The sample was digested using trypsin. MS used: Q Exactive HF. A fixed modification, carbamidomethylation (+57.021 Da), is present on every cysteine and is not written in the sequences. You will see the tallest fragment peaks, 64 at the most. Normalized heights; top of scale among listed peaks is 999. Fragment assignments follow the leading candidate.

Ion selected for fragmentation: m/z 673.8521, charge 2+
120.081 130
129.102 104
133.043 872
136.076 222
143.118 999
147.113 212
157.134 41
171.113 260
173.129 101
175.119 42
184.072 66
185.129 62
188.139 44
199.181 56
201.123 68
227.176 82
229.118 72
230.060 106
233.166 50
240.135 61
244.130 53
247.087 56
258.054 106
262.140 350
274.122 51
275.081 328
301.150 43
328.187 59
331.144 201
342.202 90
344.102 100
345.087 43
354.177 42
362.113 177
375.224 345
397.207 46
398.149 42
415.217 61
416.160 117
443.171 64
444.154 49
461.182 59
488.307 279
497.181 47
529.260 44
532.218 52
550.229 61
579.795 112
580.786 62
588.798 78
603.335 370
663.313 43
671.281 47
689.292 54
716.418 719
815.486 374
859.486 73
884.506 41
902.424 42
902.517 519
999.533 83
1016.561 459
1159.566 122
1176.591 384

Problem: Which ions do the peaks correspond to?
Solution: 143.118 -> a2; 133.043 -> Imm-C(cam); 716.418 -> y6; 902.517 -> y8; 1016.561 -> y9; 1176.591 -> y10; 815.486 -> y7; 603.335 -> y5; 262.140 -> y2; 375.224 -> y3; 275.081 -> int(CN); 488.307 -> y4; 171.113 -> b2; 147.113 -> y1; 331.144 -> b3; 362.113 -> int(CNS); 1159.566 -> y10-NH3; 579.795 -> y10-H2O++; 129.102 -> y1-H2O; 344.102 -> int(CNS-H2O); 342.202 -> int(LDI); 999.533 -> y9-NH3; 227.176 -> int(IL); 588.798 -> y10++; 229.118 -> int(LD); 201.123 -> int(LD-CO); 415.217 -> int(SVLD); 461.182 -> int(CNSV); 328.187 -> int(VLD); 199.181 -> int(IL-CO); 247.087 -> int(CN-CO); 244.130 -> y2-H2O; 532.218 -> b5; 274.122 -> int(IC); 301.150 -> int(NSV); 884.506 -> y8-H2O

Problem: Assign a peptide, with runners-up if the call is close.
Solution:
  GICNSVLDILDK	99%

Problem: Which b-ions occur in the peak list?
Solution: b2, b3 and b5.

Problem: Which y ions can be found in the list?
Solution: y1, y2, y3, y4, y5, y6, y7, y8, y9 and y10.